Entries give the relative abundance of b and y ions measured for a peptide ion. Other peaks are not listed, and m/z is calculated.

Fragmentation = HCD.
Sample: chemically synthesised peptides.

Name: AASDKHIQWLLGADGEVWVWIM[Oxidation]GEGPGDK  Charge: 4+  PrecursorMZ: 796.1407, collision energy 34
143.081 : 0.14 (b2), 147.113 : 0.54 (y1), 230.114 : 0.17 (b3), 416.214 : 0.52 (y4),
473.235 : 0.74 (y5), 519.262 : 0.27 (b9 2+), 553.253 : 0.19 (y10 2+), 632.346 : 0.26 (b11 2+),
659.299 : 0.83 (y7), 696.375 : 0.26 (b13 2+), 723.378 : 0.29 (b7), 753.889 : 0.42 (b14 2+),
782.399 : 0.30 (b15 2+), 806.335 : 0.95 (y8), 846.921 : 1.00 (b16 2+), 896.455 : 0.59 (b17 2+),
919.419 : 0.58 (y9), 989.495 : 0.45 (b18 2+), 1039.029 : 0.35 (b19 2+), 1105.498 : 0.99 (y10),
1204.567 : 0.26 (y11)

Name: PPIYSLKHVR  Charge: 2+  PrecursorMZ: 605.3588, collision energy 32
175.119 : 0.21 (y1), 195.113 : 0.07 (b2), 274.187 : 0.03 (y2), 308.197 : 0.11 (b3),
370.232 : 0.03 (y6 2+), 411.246 : 0.11 (y3), 451.764 : 0.20 (y7 2+), 471.260 : 0.05 (b4),
508.306 : 0.12 (y8 2+), 518.303 : 0.02 (b9 2+), 539.341 : 0.12 (y4), 556.832 : 1.00 (y9 2+),
652.425 : 0.09 (y5), 671.376 : 0.01 (b6), 739.457 : 0.27 (y6), 799.471 : 0.03 (b7),
902.521 : 0.59 (y7), 1015.605 : 0.23 (y8), 1035.599 : 0.04 (b9), 1112.657 : 0.38 (y9)

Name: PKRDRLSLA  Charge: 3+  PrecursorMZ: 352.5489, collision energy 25
203.139 : 0.03 (y2), 249.145 : 0.04 (b4 2+), 327.196 : 0.03 (b5 2+), 383.738 : 0.02 (b6 2+),
415.746 : 0.05 (y7 2+), 427.254 : 0.50 (b7 2+), 479.793 : 0.43 (y8 2+), 483.796 : 1.00 (b8 2+),
497.283 : 0.02 (b4), 559.356 : 0.02 (y5), 853.500 : 0.01 (b7)

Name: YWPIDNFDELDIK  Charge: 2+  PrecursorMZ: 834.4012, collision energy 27
147.113 : 0.02 (y1), 260.197 : 0.07 (y2), 350.150 : 0.27 (b2), 375.224 : 0.02 (y3),
447.203 : 0.02 (b3), 488.308 : 0.01 (y4), 560.287 : 0.01 (b4), 611.304 : 0.01 (y10 2+),
617.350 : 0.03 (y5), 659.830 : 1.00 (y11 2+), 732.377 : 0.03 (y6), 752.870 : 0.06 (y12 2+),
879.446 : 0.03 (y7), 993.489 : 0.05 (y8), 1108.516 : 0.15 (y9), 1221.600 : 0.05 (y10),
1318.652 : 0.52 (y11), 1408.606 : 0.01 (b11)

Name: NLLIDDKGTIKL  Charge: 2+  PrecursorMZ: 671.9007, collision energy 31
132.102 : 0.02 (y1), 228.134 : 0.98 (b2), 260.197 : 0.32 (y2), 341.218 : 0.80 (b3),
373.281 : 0.04 (y3), 445.253 : 0.02 (y8 2+), 454.302 : 0.06 (b4), 501.795 : 0.07 (y9 2+),
531.350 : 0.11 (y5), 558.337 : 0.33 (y10 2+), 606.353 : 0.02 (b11 2+), 614.879 : 0.08 (y11 2+),
659.445 : 0.22 (y6), 774.472 : 0.17 (y7), 812.451 : 0.03 (b7), 889.499 : 0.69 (y8),
970.520 : 0.06 (b9), 1002.583 : 1.00 (y9), 1083.604 : 0.08 (b10), 1115.667 : 0.85 (y10)

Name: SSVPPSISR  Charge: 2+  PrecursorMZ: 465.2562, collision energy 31
175.071 : 0.07 (b2), 175.119 : 0.06 (y1), 262.151 : 0.01 (y2), 274.140 : 0.01 (b3),
280.164 : 0.23 (y5 2+), 328.690 : 0.98 (y6 2+), 375.235 : 0.01 (y3), 378.224 : 0.01 (y7 2+),
462.267 : 0.08 (y4), 559.320 : 0.54 (y5), 656.373 : 1.00 (y6), 755.441 : 0.05 (y7)

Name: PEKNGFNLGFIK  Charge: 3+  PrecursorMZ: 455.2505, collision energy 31
147.113 : 0.89 (y1), 227.103 : 0.16 (b2), 260.197 : 0.44 (y2), 337.169 : 0.10 (b6 2+),
394.190 : 0.07 (b7 2+), 407.265 : 0.16 (y3), 450.732 : 0.10 (b8 2+), 464.287 : 1.00 (y4),
479.243 : 0.08 (b9 2+), 569.324 : 0.17 (y10 2+), 577.371 : 0.49 (y5), 633.846 : 0.20 (y11 2+),
673.330 : 0.14 (b6), 691.414 : 0.55 (y6), 787.373 : 0.11 (b7), 838.482 : 0.08 (y7),
895.504 : 0.09 (y8), 1009.547 : 0.16 (y9)

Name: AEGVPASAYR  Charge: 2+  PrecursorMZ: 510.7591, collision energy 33
175.119 : 0.03 (y1), 201.087 : 0.23 (b2), 258.108 : 0.38 (b3), 332.674 : 0.13 (y6 2+),
338.182 : 0.01 (y2), 357.177 : 0.04 (b4), 382.208 : 0.01 (y7 2+), 409.219 : 0.01 (y3),
454.230 : 0.01 (b5), 496.251 : 0.04 (y4), 567.289 : 0.04 (y5), 664.341 : 1.00 (y6),
763.410 : 0.01 (y7), 820.431 : 0.11 (y8), 949.474 : 0.01 (y9)

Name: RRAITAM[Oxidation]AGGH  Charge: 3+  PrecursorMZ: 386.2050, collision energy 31
156.077 : 1.00 (y1), 157.108 : 0.04 (b2 2+), 192.627 : 0.02 (b3 2+), 213.098 : 0.16 (y2),
270.120 : 0.13 (y3), 299.693 : 0.04 (b5 2+), 335.211 : 0.07 (b6 2+), 341.157 : 0.16 (y4),
408.729 : 0.08 (b7 2+), 444.248 : 0.03 (b8 2+), 472.758 : 0.16 (b9 2+), 488.192 : 0.03 (y5),
501.269 : 0.27 (b10 2+)

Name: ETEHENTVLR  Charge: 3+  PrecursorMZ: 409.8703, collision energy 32
144.605 : 0.01 (y2 2+), 175.119 : 0.70 (y1), 194.139 : 0.01 (y3 2+), 231.098 : 0.01 (b2),
288.203 : 1.00 (y2), 387.271 : 0.37 (y3), 434.735 : 0.11 (y7 2+), 488.319 : 0.14 (y4),
602.362 : 0.09 (y5), 731.405 : 0.11 (y6), 868.464 : 0.03 (y7)

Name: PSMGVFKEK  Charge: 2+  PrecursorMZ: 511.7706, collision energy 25
147.113 : 0.23 (y1), 185.092 : 0.71 (b2), 276.155 : 0.12 (y2), 316.133 : 0.10 (b3),
373.154 : 0.11 (b4), 404.250 : 0.10 (y3), 419.728 : 0.12 (y7 2+), 438.718 : 0.06 (b8 2+),
463.244 : 0.23 (y8 2+), 472.222 : 0.16 (b5), 551.319 : 0.30 (y4), 619.291 : 0.06 (b6),
650.387 : 0.09 (y5), 707.409 : 0.71 (y6), 747.386 : 0.08 (b7), 838.449 : 0.98 (y7),
876.428 : 0.16 (b8), 925.481 : 1.00 (y8)

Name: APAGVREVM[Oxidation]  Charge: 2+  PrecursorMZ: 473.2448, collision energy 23
166.053 : 0.10 (y1), 169.097 : 0.16 (b2), 240.134 : 0.08 (b3), 265.122 : 0.01 (y2),
297.156 : 0.02 (b4), 341.188 : 0.01 (b7 2+), 353.681 : 0.01 (y6 2+), 389.200 : 0.06 (y7 2+),
390.722 : 0.03 (b8 2+), 394.164 : 0.01 (y3), 396.224 : 0.03 (b5), 437.726 : 1.00 (y8 2+),
550.265 : 0.06 (y4), 552.325 : 0.01 (b6), 649.334 : 0.03 (y5), 681.368 : 0.01 (b7),
706.355 : 0.15 (y6), 777.392 : 0.29 (y7), 780.436 : 0.08 (b8), 874.445 : 0.02 (y8)

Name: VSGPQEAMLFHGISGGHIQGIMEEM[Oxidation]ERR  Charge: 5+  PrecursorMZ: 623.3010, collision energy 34
166.114 : 0.41 (y2 2+), 175.119 : 0.86 (y1), 187.108 : 0.58 (b2), 244.129 : 0.11 (b3),
304.153 : 0.08 (y4 2+), 331.220 : 0.33 (y2), 368.674 : 0.13 (y5 2+), 515.582 : 0.10 (y12 3+),
553.596 : 0.10 (y14 3+), 555.258 : 0.13 (y8 2+), 582.607 : 0.30 (y15 3+), 583.768 : 0.47 (y9 2+),
607.298 : 0.29 (y4), 620.301 : 0.25 (y16 3+), 639.309 : 0.78 (y17 3+), 647.798 : 0.62 (y10 2+),
669.320 : 0.24 (b7), 684.995 : 1.00 (y18 3+), 704.340 : 0.46 (y11 2+), 734.018 : 0.24 (y19 3+),
771.712 : 0.15 (y20 3+), 801.380 : 0.12 (y13 2+), 815.393 : 0.21 (y21 3+), 829.891 : 0.23 (y14 2+),
839.072 : 0.28 (y22 3+), 873.406 : 0.68 (y15 2+), 882.086 : 0.22 (y23 3+), 924.772 : 0.15 (y24 3+),
929.949 : 0.20 (y16 2+), 958.459 : 0.92 (y17 2+), 1026.989 : 0.25 (y18 2+)